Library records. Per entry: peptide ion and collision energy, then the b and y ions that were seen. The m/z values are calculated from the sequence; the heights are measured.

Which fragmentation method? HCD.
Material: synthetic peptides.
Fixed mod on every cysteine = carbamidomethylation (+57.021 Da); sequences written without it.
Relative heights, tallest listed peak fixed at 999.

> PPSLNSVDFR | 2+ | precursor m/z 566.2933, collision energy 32
* 175.119 | 80 [y1]
* 195.113 | 30 [b2]
* 282.145 | 40 [b3]
* 322.187 | 999 [y2]
* 395.229 | 30 [b4]
* 437.214 | 30 [y3]
* 509.272 | 40 [b5]
* 517.767 | 320 [y9^2]
* 536.283 | 20 [y4]
* 596.304 | 20 [b6]
* 623.315 | 70 [y5]
* 737.358 | 150 [y6]
* 810.399 | 420 [b8]
* 850.442 | 100 [y7]
* 937.474 | 220 [y8]
* 1034.526 | 270 [y9]

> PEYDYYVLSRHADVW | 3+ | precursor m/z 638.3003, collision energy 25
* 205.097 | 581 [y1]
* 227.103 | 367 [b2]
* 304.166 | 163 [y2]
* 390.166 | 61 [b3]
* 435.714 | 20 [y7^2]
* 490.230 | 10 [y4]
* 492.257 | 51 [y8^2]
* 505.193 | 133 [b4]
* 541.791 | 31 [y9^2]
* 623.322 | 71 [y10^2]
* 627.289 | 31 [y5]
* 643.806 | 71 [b10^2]
* 668.256 | 143 [b5]
* 704.854 | 82 [y11^2]
* 712.336 | 92 [b11^2]
* 747.854 | 122 [b12^2]
* 762.367 | 71 [y12^2]
* 783.390 | 31 [y6]
* 805.368 | 999 [b13^2]
* 831.320 | 153 [b6]
* 843.899 | 500 [y13^2]
* 854.902 | 500 [b14^2]
* 870.422 | 153 [y7]
* 908.420 | 265 [y14^2]
* 930.388 | 71 [b7]
* 983.506 | 153 [y8]
* 1043.472 | 10 [b8]
* 1082.574 | 41 [y9]
* 1245.637 | 10 [y10]
* 1286.605 | 10 [b10]

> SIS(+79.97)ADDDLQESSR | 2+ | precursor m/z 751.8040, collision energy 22
* 175.119 | 110 [y1]
* 201.123 | 490 [b2]
* 262.151 | 180 [y2]
* 349.183 | 519 [y3]
* 368.122 | 280 [b3]
* 478.226 | 689 [y4]
* 554.186 | 200 [b5]
* 606.284 | 639 [y5]
* 651.746 | 460 [y11^2]
* 669.213 | 110 [b6]
* 708.288 | 60 [y12^2]
* 719.368 | 390 [y6]
* 784.240 | 110 [b7]
* 834.395 | 300 [y7]
* 897.324 | 100 [b8]
* 949.422 | 569 [y8]
* 1025.382 | 70 [b9]
* 1064.449 | 769 [y9]
* 1135.486 | 360 [y10]
* 1154.425 | 90 [b10]
* 1302.484 | 999 [y11]

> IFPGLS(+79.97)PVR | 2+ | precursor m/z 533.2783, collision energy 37
* 175.119 | 400 [y1]
* 261.160 | 220 [b2]
* 274.187 | 30 [y2]
* 371.240 | 899 [y3]
* 403.202 | 999 [y7^2]
* 476.736 | 30 [y8^2]
* 538.238 | 110 [y4]
* 651.323 | 70 [y5]
* 805.397 | 340 [y7]

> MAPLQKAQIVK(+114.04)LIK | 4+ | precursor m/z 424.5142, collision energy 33
* 147.113 | 769 [y1]
* 187.144 | 20 [y3^2]
* 203.085 | 549 [b2]
* 260.197 | 480 [y2]
* 300.138 | 50 [b3]
* 357.747 | 30 [y5^2]
* 370.710 | 20 [b7^2]
* 373.281 | 420 [y3]
* 414.289 | 20 [y6^2]
* 434.739 | 40 [b8^2]
* 498.324 | 450 [y12^3]
* 577.885 | 250 [y9^2]
* 615.419 | 999 [y4]
* 641.914 | 170 [y10^2]
* 698.456 | 280 [y11^2]
* 714.487 | 480 [y5]
* 740.412 | 20 [b7]
* 746.982 | 50 [y12^2]
* 782.501 | 30 [y13^2]
* 827.571 | 180 [y6]
* 868.471 | 70 [b8]
* 955.630 | 90 [y7]
* 1026.667 | 210 [y8]
* 1154.762 | 80 [y9]

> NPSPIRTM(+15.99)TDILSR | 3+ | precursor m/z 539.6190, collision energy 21
* 212.103 | 300 [b2]
* 262.151 | 20 [y2]
* 299.135 | 90 [b3]
* 352.701 | 10 [y6^2]
* 375.235 | 60 [y3]
* 476.742 | 30 [y8^2]
* 488.319 | 50 [y4]
* 509.272 | 20 [b5]
* 554.793 | 180 [y9^2]
* 603.346 | 40 [y5]
* 611.335 | 40 [y10^2]
* 659.861 | 999 [y11^2]
* 703.377 | 440 [y12^2]
* 704.394 | 190 [y6]
* 751.903 | 90 [y13^2]

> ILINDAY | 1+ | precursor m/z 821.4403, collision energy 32
* 182.081 | 110 [y1]
* 227.175 | 999 [b2]
* 253.118 | 100 [y2]
* 340.259 | 110 [b3]
* 368.145 | 30 [y3]
* 454.302 | 50 [b4]
* 482.188 | 50 [y4]
* 569.329 | 100 [b5]
* 640.366 | 30 [b6]

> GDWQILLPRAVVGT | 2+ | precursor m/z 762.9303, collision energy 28
* 120.066 | 40 [y1]
* 177.087 | 50 [y2]
* 276.155 | 40 [y3]
* 359.135 | 10 [b3]
* 487.194 | 30 [b4]
* 540.303 | 20 [b9^2]
* 575.822 | 180 [b10^2]
* 600.278 | 180 [b5]
* 602.362 | 40 [y6]
* 625.356 | 140 [b11^2]
* 674.890 | 70 [b12^2]
* 699.415 | 999 [y7]
* 703.401 | 40 [b13^2]
* 713.362 | 230 [b6]
* 734.420 | 30 [y13^2]
* 812.499 | 420 [y8]
* 826.446 | 190 [b7]
* 925.583 | 410 [y9]
* 1150.637 | 50 [b10]
* 1249.705 | 150 [b11]
* 1348.774 | 40 [b12]

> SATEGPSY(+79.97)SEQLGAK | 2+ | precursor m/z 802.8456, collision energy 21
* 147.113 | 30 [y1]
* 260.124 | 60 [b3]
* 275.171 | 140 [y3]
* 389.167 | 260 [b4]
* 446.188 | 160 [b5]
* 516.314 | 50 [y5]
* 580.255 | 230 [y10^2]
* 608.766 | 440 [y11^2]
* 673.287 | 599 [y12^2]
* 723.811 | 999 [y13^2]
* 732.389 | 210 [y7]
* 873.303 | 70 [b8]
* 975.418 | 40 [y8]
* 1159.503 | 699 [y10]
* 1216.525 | 699 [y11]
* 1330.520 | 120 [b12]
* 1387.541 | 40 [b13]
* 1458.578 | 40 [b14]

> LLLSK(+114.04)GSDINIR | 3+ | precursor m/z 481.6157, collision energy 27
* 175.119 | 50 [y1]
* 227.175 | 519 [b2]
* 288.203 | 50 [y2]
* 340.259 | 30 [b3]
* 402.246 | 210 [y3]
* 508.778 | 430 [y8^2]
* 515.330 | 160 [y4]
* 552.294 | 619 [y9^2]
* 608.836 | 999 [y10^2]
* 630.357 | 140 [y5]
* 665.378 | 270 [y11^2]
* 717.389 | 110 [y6]
* 774.410 | 679 [y7]
* 928.510 | 30 [b8]
* 1016.548 | 50 [y8]
* 1103.580 | 60 [y9]

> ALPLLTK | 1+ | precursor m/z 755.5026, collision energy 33
* 147.113 | 60 [y1]
* 185.128 | 40 [b2]
* 248.160 | 190 [y2]
* 282.181 | 300 [b3]
* 361.245 | 290 [y3]
* 395.265 | 370 [b4]
* 474.329 | 30 [y4]
* 508.349 | 150 [b5]
* 571.381 | 999 [y5]
* 609.397 | 70 [b6]
* 684.465 | 30 [y6]